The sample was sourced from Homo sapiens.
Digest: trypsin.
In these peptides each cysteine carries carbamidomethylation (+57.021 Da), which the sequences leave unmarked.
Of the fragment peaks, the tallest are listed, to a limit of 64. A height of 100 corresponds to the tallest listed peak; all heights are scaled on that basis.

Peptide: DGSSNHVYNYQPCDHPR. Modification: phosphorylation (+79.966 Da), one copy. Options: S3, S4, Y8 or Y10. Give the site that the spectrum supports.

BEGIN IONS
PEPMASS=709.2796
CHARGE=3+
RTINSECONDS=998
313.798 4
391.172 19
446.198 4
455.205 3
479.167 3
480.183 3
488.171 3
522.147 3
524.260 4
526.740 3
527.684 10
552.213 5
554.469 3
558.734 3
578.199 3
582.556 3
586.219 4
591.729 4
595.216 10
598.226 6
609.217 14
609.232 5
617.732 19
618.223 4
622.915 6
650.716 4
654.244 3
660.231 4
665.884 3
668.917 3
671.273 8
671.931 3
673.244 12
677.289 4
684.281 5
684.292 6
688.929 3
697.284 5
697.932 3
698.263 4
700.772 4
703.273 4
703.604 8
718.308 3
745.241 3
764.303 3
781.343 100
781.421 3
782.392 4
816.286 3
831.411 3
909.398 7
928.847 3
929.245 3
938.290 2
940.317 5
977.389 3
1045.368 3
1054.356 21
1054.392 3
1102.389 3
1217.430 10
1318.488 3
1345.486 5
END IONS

Y8, not Y10, is consistent with b9^2 at 527.684, b8 at 940.317 and b9 at 1054.356. The ion evidence from b6 at 598.226 and b7 at 697.284 matches a modified Y8 and not a modification on S4. Y8 fits b6 at 598.226 and b7 at 697.284; the alternative, S3, fails to. The modification is on Y8: DGSSNHVY[Phospho]NYQPCDHPR.

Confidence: 0.99
Peaks accounted for:
ion	m/z
y4	524.260
y5	684.292
y6	781.343
y6^2	391.172
y7	909.398
y7^2	455.205
y14^3	622.915
y15^2	977.389
b6	598.226
b7	697.284
b8	940.317
b9	1054.356
b9^2	527.684
b10	1217.430
b10^2	609.217
b11	1345.486
b11^2	673.244
y6-NH3	764.303
y7-H2O^2	446.198
prec-H2O^3	703.273
prec-NH3^3	703.604